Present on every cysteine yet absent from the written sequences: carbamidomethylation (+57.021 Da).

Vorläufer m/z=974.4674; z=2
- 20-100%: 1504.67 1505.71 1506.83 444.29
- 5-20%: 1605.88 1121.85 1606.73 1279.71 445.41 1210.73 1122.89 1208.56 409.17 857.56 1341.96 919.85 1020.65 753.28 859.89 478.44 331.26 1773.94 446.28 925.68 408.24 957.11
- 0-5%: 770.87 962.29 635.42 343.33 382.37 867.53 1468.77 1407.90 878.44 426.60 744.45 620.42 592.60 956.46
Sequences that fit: {"ITKTPQASTYSYETSDR": 0.99}
Modified residues: none
Molecular formula: C83H130N22O32
Theoretical neutral mass: 1946.9222 Da
Precursor error: -1.0 ppm
Matched intensity: 65%
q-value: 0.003
Order taken from the database: I1-T2, S11-Y12, T14-D16
Fragment annotation:
- y4, 478.44
- y7, 857.56
- y8, 1020.65
- y9, 1121.85
- y10, 1208.56
- y11, 1279.71
- y12, 1407.90
- y13, 1504.67
- y14, 1605.88
- y15^2, 867.53
- b3, 343.33
- b4, 444.29
- b12, 1341.96
- b16, 1773.94
- b4-18, 426.60
- y9+i, 1122.89
- y13+i, 1505.71
- y14+i, 1606.73

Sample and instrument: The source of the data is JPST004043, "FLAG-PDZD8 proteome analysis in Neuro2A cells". Origin (species): Mus musculus. Anti-FLAG immunopurification from whole cell extracts, SDS-PAGE with silver staining, shotgun LC-MS/MS on an LTQ Orbitrap. The sample: strain: Neuro2A; material: anti-FLAG immunoprecipitate from whole cell extract; extract: anti-FLAG affinity purification, SDS-PAGE. The sample was digested using trypsin. Acquisition was done on LTQ Orbitrap. Fragment m/z values are accurate only to about 0.5.